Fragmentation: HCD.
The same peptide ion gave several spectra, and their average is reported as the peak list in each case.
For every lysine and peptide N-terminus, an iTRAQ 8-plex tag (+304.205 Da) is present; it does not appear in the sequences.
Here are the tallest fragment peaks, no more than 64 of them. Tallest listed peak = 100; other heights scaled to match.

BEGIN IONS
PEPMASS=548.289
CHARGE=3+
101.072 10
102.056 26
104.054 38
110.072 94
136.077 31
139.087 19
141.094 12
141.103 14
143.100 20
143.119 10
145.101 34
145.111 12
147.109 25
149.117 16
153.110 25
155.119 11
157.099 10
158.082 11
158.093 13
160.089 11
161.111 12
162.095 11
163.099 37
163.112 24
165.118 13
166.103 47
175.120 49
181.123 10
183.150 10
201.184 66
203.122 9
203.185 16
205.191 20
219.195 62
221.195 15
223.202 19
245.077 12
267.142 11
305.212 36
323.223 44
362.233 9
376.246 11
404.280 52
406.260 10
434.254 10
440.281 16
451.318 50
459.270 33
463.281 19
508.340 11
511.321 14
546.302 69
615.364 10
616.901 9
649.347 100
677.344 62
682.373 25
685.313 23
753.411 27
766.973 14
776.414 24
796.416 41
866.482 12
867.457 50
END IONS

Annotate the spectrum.
175.120 [y1 +R], 459.270 [y5], 546.302 [y6 +S], 677.344 [y7 +M], 776.414 [y8 +V], 406.260 [b1 +T], 463.281 [b2 +G], 649.347 [b4 +AD], 796.416 [b5 +F], 867.457 [b6 +A], 158.093 [y1-NH3], 104.054 [imm. M], 305.212 [whole tag]

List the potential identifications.
TGADFAVMSGGGIR
How sure: 99%